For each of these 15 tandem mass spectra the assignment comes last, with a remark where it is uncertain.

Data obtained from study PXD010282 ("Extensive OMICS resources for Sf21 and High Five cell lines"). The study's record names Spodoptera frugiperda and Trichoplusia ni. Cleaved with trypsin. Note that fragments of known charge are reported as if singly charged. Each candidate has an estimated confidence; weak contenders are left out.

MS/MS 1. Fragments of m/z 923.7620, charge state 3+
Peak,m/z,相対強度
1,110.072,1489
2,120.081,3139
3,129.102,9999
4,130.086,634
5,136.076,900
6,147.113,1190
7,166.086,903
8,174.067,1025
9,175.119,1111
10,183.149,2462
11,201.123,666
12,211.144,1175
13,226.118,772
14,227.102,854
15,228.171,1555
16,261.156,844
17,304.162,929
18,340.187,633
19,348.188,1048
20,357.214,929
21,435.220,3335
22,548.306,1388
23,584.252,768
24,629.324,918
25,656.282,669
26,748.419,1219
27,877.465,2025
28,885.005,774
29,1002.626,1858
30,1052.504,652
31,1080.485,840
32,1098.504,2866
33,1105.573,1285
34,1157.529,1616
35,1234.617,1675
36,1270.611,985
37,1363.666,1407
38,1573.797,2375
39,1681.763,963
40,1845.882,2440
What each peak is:
y(1) +K: 147.113
y(2) +N: 261.156
y(3) +S: 348.188
y(4) +S: 435.220
y(5) +I: 548.306
y(7) +SL: 748.419
y(8) +E: 877.465
y(10) +DI: 1105.573
y(11) +E: 1234.617
y(12) +E: 1363.666
y(14) +PI: 1573.797
b(2) +VK: 228.171
b(3) +E: 357.214
y(1)-H2O: 129.102
y(1)-NH3: 130.086
y(3)-NH3²⁺: 166.086
b(2)-NH3: 211.144
b(3)-NH3: 340.187
b(10)-H3PO4: 1098.504
b(15)-H3PO4: 1681.763
int. SL: 201.123
int. QP: 226.118
Candidates, best first:
  VKEDS[+79.9663]DGKEQPIEEDIESLISSNK [very likely]
Share of listed intensity explained: 62%; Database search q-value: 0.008

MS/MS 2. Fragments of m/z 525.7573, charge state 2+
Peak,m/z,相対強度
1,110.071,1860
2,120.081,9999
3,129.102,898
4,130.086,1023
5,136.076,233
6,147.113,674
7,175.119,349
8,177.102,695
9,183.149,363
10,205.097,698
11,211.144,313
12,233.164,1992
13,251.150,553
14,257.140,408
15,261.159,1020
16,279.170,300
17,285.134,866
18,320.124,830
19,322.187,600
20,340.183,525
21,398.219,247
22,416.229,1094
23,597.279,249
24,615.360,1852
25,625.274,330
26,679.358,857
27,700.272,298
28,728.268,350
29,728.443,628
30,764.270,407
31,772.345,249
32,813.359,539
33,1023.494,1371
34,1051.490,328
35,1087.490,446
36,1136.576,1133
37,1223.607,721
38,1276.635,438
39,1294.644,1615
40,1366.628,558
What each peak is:
y(2) +FL: 279.170
y(3) +H: 416.229
b(2) +FG: 205.097
b(3) +D: 320.124
b(7): 772.345
y(2)-H2O: 261.159
y(3)-H2O: 398.219
a(2): 177.102
int. LH: 251.150
int. HF-CO: 257.140
int. HF: 285.134
int. ALH: 322.187
H immonium: 110.071
F immonium: 120.081
Candidates, best first:
  FGDMALHFL [toss-up]

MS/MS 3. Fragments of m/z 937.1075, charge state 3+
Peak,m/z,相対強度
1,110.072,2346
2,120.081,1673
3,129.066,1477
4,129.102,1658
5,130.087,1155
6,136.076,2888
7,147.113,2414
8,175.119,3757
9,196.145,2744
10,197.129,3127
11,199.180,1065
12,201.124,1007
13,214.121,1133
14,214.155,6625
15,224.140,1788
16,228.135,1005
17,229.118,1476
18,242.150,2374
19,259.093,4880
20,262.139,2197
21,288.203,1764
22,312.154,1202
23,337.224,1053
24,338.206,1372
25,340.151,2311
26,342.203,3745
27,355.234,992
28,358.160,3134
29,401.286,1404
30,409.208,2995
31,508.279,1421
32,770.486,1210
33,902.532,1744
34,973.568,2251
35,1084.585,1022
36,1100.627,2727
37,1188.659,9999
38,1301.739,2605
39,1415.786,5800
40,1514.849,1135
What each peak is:
y(1) +K: 147.113
y(2) +D: 262.139
y(3) +F: 409.208
y(4) +V: 508.279
b(2) +QI: 242.150
b(3) +L: 355.234
y(1)-H2O: 129.102
y(1)-NH3: 130.087
b(2)-H2O: 224.140
b(3)-H2O: 337.224
b(3)-NH3: 338.206
a(2): 214.155
int. LLD: 342.203
H immonium: 110.072
F immonium: 120.081
Y immonium: 136.076
Candidates, best first:
  QILLDLLYSHEMYDEM[+15.9949]YQVFDK [toss-up]
  QILLDLLYSHEM[+15.9949]YDEMYQVFDK [long shot]
Source protein: Pentatricopeptide repeat-containing protein 2, mitochondrial-like (LOC118265653, A0A2H1VPG8); Taxon: Spodoptera frugiperda

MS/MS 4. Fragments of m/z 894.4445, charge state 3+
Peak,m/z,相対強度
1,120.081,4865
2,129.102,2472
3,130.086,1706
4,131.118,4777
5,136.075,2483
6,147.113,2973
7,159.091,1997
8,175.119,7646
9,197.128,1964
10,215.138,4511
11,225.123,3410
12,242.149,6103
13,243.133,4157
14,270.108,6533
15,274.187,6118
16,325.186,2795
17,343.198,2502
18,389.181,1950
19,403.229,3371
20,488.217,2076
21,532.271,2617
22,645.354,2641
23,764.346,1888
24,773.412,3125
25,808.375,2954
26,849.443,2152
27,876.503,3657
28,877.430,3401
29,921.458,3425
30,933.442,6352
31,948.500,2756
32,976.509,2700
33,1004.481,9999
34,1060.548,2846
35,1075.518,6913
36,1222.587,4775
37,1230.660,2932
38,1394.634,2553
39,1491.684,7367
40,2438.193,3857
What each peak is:
y(1) +R: 175.119
y(2) +V: 274.187
y(3) +E: 403.229
y(4) +E: 532.271
y(5) +L: 645.354
y(6) +Q: 773.412
y(7) +C[+57.0215]: 933.442
y(8) +A: 1004.481
y(9) +A: 1075.518
y(10) +F: 1222.587
y(12) +GD: 1394.634
y(13) +P: 1491.684
b(2) +LQ: 242.149
b(3) +T: 343.198
b(7): 808.375
b(8) +L: 921.458
b(2)-NH3: 225.123
b(3)-H2O: 325.186
int. LE-CO: 215.138
int. LE: 243.133
int. PGD: 270.108
F immonium: 120.081
Candidates, best first:
  LQTVLDNLVVAPGDFAAC[+57.0215]QLEEVR + an aluminium ion in place of three protons (+23.958 Da) (site open) [very likely]

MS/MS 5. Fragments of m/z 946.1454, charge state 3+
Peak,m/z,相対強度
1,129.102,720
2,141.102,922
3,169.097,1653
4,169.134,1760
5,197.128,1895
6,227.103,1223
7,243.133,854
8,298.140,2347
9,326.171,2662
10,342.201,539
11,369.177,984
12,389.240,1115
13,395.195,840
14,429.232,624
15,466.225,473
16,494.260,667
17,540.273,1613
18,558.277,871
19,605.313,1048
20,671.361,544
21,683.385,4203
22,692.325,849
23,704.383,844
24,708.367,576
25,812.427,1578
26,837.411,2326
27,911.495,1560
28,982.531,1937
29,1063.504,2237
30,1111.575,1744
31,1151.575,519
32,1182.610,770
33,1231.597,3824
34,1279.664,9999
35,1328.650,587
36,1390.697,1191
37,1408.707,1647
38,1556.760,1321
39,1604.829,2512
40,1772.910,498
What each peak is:
y(6): 683.385
y(7) +E: 812.427
y(8) +V: 911.495
y(9) +A: 982.531
y(10) +E: 1111.575
y(11) +A: 1182.610
y(12) +P: 1279.664
y(13) +E: 1408.707
y(15) +PV: 1604.829
y(17) +PA: 1772.910
b(5): 540.273
b(7) +PA: 708.367
b(8) +E: 837.411
b(10) +PE: 1063.504
b(12) +PA: 1231.597
b(13) +P: 1328.650
b(15) +VE: 1556.760
y(1)-H2O: 129.102
y(13)-H2O: 1390.697
int. PA-CO: 141.102
int. PA: 169.097
int. PV-CO: 169.134
int. PV: 197.128
int. EP: 227.103
int. EPA: 298.140
int. PVE: 326.171
int. APAE: 369.177
int. EPAP: 395.195
int. PAPVE: 494.260
Candidates, best first:
  KNEPAPAEPEPAPVEPAEAVEPRPEGK with an M+1 precursor [near certain]
Share of listed intensity explained: 87%; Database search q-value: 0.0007; Source protein: Synapse-associated protein of 47 kDa isoform X1 (LOC118277781, A0A9R0ES29); Taxon: Spodoptera frugiperda

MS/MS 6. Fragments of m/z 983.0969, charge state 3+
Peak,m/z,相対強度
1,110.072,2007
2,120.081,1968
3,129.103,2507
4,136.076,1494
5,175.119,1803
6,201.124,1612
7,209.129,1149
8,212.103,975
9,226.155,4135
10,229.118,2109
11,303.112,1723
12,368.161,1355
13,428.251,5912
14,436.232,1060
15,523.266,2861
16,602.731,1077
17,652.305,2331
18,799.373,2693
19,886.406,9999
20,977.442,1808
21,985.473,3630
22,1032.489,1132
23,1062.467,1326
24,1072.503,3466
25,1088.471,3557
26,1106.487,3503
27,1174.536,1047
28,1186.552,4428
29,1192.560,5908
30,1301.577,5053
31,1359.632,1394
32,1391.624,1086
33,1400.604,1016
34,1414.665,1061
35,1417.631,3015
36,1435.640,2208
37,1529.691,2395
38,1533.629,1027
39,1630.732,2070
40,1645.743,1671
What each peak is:
y(1) +R: 175.119
y(4) +GFG: 436.232
y(5) +S: 523.266
y(6) +E: 652.305
y(7) +F: 799.373
y(8) +S: 886.406
y(9) +V: 985.473
y(10) +S: 1072.503
y(11) +N: 1186.552
y(12) +D: 1301.577
y(13) +L: 1414.665
y(14) +D: 1529.691
y(15) +T: 1630.732
b(2) +KP: 226.155
b(10)²⁺: 602.731
b(13) +LTD: 1533.629
b(2)-NH3: 209.129
b(9)-H3PO4: 977.442
b(10)-H3PO4: 1106.487
b(13)-H3PO4: 1435.640
int. DL-CO: 201.124
int. DL: 229.118
H immonium: 110.072
F immonium: 120.081
Candidates, best first:
  KPTNNTS[+79.9663]DHELTDLDNSVSFESGFGR [likely]
  KPT[+79.9663]NNTSDHELTDLDNSVSFESGFGR [long shot]
Source protein: Pericentriolar material 1 protein isoform X1 (LOC118263569, A0A9R0EFY6); Taxon: Spodoptera frugiperda

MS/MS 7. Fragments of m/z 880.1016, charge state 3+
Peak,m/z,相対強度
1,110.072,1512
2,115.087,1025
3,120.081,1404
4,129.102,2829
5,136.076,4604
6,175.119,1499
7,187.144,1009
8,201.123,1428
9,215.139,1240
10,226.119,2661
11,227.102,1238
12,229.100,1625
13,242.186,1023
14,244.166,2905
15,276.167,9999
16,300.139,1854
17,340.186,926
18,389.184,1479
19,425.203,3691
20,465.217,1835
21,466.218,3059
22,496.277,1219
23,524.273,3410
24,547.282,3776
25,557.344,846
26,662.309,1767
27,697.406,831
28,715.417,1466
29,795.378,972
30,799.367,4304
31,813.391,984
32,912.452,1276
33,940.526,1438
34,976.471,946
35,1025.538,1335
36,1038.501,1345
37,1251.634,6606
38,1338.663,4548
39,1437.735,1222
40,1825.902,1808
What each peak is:
y(1) +R: 175.119
y(2) +T: 276.167
y(5) +GVD: 547.282
y(6) +D: 662.309
y(7) +H: 799.367
y(8) +L: 912.452
y(9) +L: 1025.538
y(11) +PE: 1251.634
y(12) +S: 1338.663
y(13) +V: 1437.735
y(16) +PQY: 1825.902
b(2) +KI: 242.186
b(7): 813.391
b(9) +PQ: 1038.501
b(5)-H3PO4: 557.344
b(7)-H3PO4: 715.417
b(7)-H2O: 795.378
b(9)-H3PO4: 940.526
int. PQ: 226.119
int. PE: 227.102
int. PEL: 340.186
int. PQY: 389.184
H immonium: 110.072
F immonium: 120.081
Y immonium: 136.076
Candidates, best first:
  KIS[+79.9663]FVGTPQYVSPELLHDGVDTR [likely]
  KISFVGT[+79.9663]PQYVSPELLHDGVDTR [long shot]
Source protein: 3-phosphoinositide-dependent protein kinase 1 (LOC118272397, A0A2H1X0M6); Taxon: Spodoptera frugiperda

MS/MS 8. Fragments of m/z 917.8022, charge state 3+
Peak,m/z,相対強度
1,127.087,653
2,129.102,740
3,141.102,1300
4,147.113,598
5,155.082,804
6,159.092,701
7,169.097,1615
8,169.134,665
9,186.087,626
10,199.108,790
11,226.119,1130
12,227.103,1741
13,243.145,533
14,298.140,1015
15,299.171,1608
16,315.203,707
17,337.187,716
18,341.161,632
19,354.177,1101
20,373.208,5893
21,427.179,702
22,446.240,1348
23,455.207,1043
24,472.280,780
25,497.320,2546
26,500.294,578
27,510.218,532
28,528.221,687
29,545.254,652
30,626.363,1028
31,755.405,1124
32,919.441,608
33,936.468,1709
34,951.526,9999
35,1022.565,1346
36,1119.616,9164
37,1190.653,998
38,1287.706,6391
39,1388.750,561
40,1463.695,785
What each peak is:
y(4): 497.320
y(5) +E: 626.363
y(6) +E: 755.405
y(8) +PV: 951.526
y(9) +A: 1022.565
y(10) +P: 1119.616
y(11) +A: 1190.653
y(12) +P: 1287.706
y(13) +T: 1388.750
b(2) +GP: 155.082
b(3) +W: 341.161
b(4) +N: 455.207
b(8): 936.468
b(13): 1463.695
b(8)-NH3: 919.441
a(2): 127.087
int. PA-CO: 141.102
int. PA: 169.097
int. TP: 199.108
int. PQ: 226.119
int. PE: 227.103
int. NK: 243.145
int. PEA: 298.140
int. PAPA: 337.187
int. PQQ: 354.177
int. PEAE: 427.179
W immonium: 159.092
Candidates, best first:
  GPWNKPQQPEAETPAPAPVEEPKPR with an M+1 precursor [near certain]
Share of listed intensity explained: 77%; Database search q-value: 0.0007; Source protein: Protein CDV3 homolog (LOC118279945, A0A2H1W611); Taxon: Spodoptera frugiperda

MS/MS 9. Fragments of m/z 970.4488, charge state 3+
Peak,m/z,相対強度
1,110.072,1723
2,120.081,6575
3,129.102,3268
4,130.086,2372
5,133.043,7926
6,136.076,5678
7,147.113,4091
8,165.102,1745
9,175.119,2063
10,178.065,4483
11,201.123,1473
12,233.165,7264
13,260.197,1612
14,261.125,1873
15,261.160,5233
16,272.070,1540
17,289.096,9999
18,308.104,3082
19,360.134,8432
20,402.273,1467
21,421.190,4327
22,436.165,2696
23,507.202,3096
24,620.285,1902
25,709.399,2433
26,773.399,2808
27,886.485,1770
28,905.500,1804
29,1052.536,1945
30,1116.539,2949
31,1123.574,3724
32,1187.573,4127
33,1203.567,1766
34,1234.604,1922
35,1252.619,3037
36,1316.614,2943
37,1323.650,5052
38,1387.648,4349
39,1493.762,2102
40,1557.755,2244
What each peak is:
y(1) +K: 147.113
y(2) +I: 260.197
y(4) +AA: 402.273
y(7) +SHM[+15.9949]: 773.399
y(8) +I: 886.485
y(10) +DD: 1116.539
y(11) +A: 1187.573
y(12) +E: 1316.614
y(13) +A: 1387.648
y(15) +GL: 1557.755
b(2) +IF: 261.160
b(3) +C[+57.0215]: 421.190
b(5) +QA: 620.285
y(1)-H2O: 129.102
y(1)-NH3: 130.086
y(7)-CH4SO: 709.399
y(10)-CH4SO: 1052.536
y(11)-CH4SO: 1123.574
y(12)-CH4SO: 1252.619
y(13)-CH4SO: 1323.650
y(15)-CH4SO: 1493.762
a(2): 233.165
int. IS: 201.123
int. C[+57.0215]Q: 289.096
int. FC[+57.0215]: 308.104
int. C[+57.0215]QA: 360.134
int. FC[+57.0215]Q: 436.165
int. FC[+57.0215]QA: 507.202
H immonium: 110.072
F immonium: 120.081
C(cam) immonium: 133.043
Y immonium: 136.076
Candidates, best first:
  IFC[+57.0215]QAYSYGGTTGLAEADDISHM[+15.9949]AAIK with an M+3 precursor [very likely]
Share of listed intensity explained: 88%; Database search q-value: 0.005; Source protein: Cytochrome c oxidase assembly protein COX11, mitochondrial (LOC118272908, A0A2H1V4J2); Taxon: Spodoptera frugiperda

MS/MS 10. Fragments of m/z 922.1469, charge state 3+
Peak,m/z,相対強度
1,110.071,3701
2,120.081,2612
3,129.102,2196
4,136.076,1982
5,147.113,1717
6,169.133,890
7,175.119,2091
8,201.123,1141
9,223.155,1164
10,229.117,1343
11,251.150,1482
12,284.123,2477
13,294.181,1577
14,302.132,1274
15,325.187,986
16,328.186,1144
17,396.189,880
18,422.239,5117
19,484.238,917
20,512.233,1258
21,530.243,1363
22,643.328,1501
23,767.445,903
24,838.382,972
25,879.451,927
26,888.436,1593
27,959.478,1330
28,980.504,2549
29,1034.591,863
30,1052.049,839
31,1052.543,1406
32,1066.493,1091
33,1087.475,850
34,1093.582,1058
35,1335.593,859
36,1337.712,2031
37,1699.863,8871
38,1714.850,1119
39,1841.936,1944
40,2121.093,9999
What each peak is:
y(1) +K: 147.113
y(8): 888.436
y(9) +A: 959.478
y(16): 1699.863
y(20): 2121.093
b(3) +N[+0.9840]SV: 302.132
b(5) +LD: 530.243
b(6) +L: 643.328
y(1)-H2O: 129.102
y(20)-H2O²⁺: 1052.049
y(20)-NH3²⁺: 1052.543
b(3)-H2O: 284.123
b(5)-H2O: 512.233
int. SL: 201.123
int. LD: 229.117
int. PPV: 294.181
int. PVQ: 325.187
int. VLD: 328.186
int. PPVQ: 422.239
H immonium: 110.071
F immonium: 120.081
Candidates, best first:
  N[+0.9840]SVLDLPPVQPPAFNTLATSSHSLEK with an M+1 precursor [very likely]
Share of listed intensity explained: 69%

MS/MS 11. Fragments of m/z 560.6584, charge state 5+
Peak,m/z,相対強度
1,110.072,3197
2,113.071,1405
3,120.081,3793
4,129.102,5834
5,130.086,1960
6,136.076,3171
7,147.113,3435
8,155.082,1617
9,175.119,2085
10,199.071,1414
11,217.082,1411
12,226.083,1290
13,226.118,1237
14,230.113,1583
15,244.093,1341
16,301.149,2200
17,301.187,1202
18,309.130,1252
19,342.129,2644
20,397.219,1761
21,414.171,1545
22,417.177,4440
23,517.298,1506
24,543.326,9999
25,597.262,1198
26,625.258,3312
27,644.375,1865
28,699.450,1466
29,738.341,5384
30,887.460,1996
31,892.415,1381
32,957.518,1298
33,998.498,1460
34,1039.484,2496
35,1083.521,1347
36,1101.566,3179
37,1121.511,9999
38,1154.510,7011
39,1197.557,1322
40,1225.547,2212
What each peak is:
y(1) +K: 147.113
y(5): 543.326
y(6) +T: 644.375
b(5): 625.258
b(6) +L: 738.341
b(8) +PG: 892.415
b(9) +F: 1039.484
b(10) +D: 1154.510
b(11) +A: 1225.547
y(1)-H2O: 129.102
y(1)-NH3: 130.086
y(9)-H2O: 998.498
b(2)-H2O: 226.118
a(5): 597.262
a(11): 1197.557
int. PG: 155.082
int. SE-H2O: 199.071
int. SE: 217.082
int. EN-H2O: 226.083
int. EN: 244.093
int. PGNK: 397.219
int. PGFD: 417.177
H immonium: 110.072
F immonium: 120.081
Candidates, best first:
  DKEDHLPGFDASEENPQDETPGNKK with an M+2 precursor [very likely]
Share of listed intensity explained: 65%; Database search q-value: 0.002; Source protein: RNA helicase (LOC118268544, A0A9R0F6Q9); Taxon: Spodoptera frugiperda

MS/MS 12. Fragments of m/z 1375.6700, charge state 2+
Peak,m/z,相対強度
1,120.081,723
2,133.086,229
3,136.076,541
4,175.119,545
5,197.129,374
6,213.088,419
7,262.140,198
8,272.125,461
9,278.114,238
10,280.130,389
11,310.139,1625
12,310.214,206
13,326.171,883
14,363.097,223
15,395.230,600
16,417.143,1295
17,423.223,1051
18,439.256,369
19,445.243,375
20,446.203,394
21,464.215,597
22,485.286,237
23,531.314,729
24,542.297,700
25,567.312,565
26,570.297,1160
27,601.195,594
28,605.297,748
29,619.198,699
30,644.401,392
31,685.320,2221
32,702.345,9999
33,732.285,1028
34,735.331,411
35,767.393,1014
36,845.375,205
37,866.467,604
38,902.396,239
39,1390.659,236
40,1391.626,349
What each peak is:
y(2) +FN: 280.130
y(5) +PDL: 605.297
y(6) +P: 702.345
b(4): 464.215
b(7) +VDG: 735.331
y(6)-NH3: 685.320
b(4)-H2O: 446.203
int. VP: 197.129
int. PD: 213.088
int. VDG: 272.125
int. YN: 278.114
int. PPD: 310.139
int. PVL: 310.214
int. PDL: 326.171
int. PPDL: 423.223
int. PVLE: 439.256
int. PVLEQ: 567.312
int. PPDLF: 570.297
F immonium: 120.081
Y immonium: 136.076
Candidates, best first:
  VSYNVDGVPVLEQAEVNSFPPDLFN with an M+1 precursor [toss-up]

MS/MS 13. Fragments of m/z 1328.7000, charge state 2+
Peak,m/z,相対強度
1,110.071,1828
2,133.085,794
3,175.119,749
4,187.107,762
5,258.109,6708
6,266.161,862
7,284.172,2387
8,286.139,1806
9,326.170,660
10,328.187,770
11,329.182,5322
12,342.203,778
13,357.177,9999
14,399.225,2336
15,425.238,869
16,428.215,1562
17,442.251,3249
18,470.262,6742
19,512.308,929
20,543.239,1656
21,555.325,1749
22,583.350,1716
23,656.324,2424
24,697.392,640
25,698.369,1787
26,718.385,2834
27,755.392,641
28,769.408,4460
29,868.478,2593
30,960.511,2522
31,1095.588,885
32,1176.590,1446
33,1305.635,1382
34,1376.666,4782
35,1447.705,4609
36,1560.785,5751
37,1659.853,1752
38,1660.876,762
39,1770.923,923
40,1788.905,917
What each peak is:
y(2) +HK: 284.172
y(5) +LSA: 555.325
y(6) +Y: 718.385
y(8) +LE: 960.511
y(10) +TD: 1176.590
y(11) +E: 1305.635
y(12) +A: 1376.666
y(13) +A: 1447.705
y(14) +L: 1560.785
y(15) +V: 1659.853
b(3) +AAD: 258.109
b(4) +V: 357.177
b(5) +I: 470.262
b(6) +I: 583.350
b(7) +D: 698.369
b(8) +A: 769.408
b(9) +V: 868.478
b(11) +QV: 1095.588
y(2)-H2O: 266.161
a(4): 329.182
int. ADV: 286.139
int. DVI: 328.187
int. IID: 342.203
int. ADVI: 399.225
H immonium: 110.071
Candidates, best first:
  AADVIIDAVQVLAAETDLEYLSAHK with an M+1 precursor [near certain]
Share of listed intensity explained: 82%; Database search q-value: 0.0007; Source protein: S-methyl-5'-thioadenosine phosphorylase (LOC118269290, A0A9R0DW69); Taxon: Spodoptera frugiperda

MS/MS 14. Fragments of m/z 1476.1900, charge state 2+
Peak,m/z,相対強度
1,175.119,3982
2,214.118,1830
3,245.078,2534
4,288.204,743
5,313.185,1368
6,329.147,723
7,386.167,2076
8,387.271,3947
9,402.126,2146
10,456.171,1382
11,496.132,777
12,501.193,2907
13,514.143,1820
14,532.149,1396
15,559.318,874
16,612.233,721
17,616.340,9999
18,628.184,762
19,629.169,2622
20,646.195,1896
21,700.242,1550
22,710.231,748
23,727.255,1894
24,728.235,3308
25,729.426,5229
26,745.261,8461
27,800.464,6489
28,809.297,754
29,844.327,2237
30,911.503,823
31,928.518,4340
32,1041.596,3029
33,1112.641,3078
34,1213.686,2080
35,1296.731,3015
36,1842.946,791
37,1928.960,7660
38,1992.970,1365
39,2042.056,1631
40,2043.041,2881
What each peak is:
y(1) +R: 175.119
y(2) +I: 288.204
y(3) +V: 387.271
y(5) +GD: 559.318
y(6) +G: 616.340
y(7) +L: 729.426
y(8) +A: 800.464
y(9) +Q: 928.518
y(10) +L: 1041.596
y(11) +A: 1112.641
y(12) +T: 1213.686
y(19): 1992.970
b(2) +DE: 245.078
b(5) +DGD: 532.149
b(6) +N: 646.195
b(7) +V: 745.261
b(8) +V: 844.327
y(9)-NH3: 911.503
y(13)-CH4SO: 1296.731
y(19)-CH4SO: 1928.960
b(5)-H2O: 514.143
b(6)-H2O: 628.184
b(6)-NH3: 629.169
b(7)-H2O: 727.255
b(7)-NH3: 728.235
int. NV: 214.118
int. NVV: 313.185
int. DNV: 329.147
int. GDNV: 386.167
int. DGDN: 402.126
Candidates, best first:
  DEDGDNVVISSDDEVM[+15.9949]TALQALGGDVIR with an M+2 precursor [near certain]
Share of listed intensity explained: 87%; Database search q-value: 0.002

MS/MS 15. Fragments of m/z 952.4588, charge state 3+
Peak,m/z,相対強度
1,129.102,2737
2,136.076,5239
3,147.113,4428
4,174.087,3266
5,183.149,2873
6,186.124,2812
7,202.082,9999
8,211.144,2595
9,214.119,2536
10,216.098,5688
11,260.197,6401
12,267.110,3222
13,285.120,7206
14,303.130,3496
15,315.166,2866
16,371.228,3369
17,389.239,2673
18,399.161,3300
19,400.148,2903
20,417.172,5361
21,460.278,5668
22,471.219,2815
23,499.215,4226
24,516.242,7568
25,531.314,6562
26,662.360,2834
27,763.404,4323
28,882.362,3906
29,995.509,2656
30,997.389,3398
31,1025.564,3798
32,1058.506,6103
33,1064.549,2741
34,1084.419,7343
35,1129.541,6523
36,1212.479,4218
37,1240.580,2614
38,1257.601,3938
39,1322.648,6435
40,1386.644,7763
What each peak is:
y(7): 882.362
y(8) +D: 997.389
y(9) +S: 1084.419
y(10) +Q: 1212.479
b(9): 1025.564
b(18)-NH3²⁺: 1058.506
Y immonium: 136.076
Candidates, best first:
  KNELLNEIAPIMYLQSDC[+57.0215]ETSTER with an M+1 precursor [toss-up]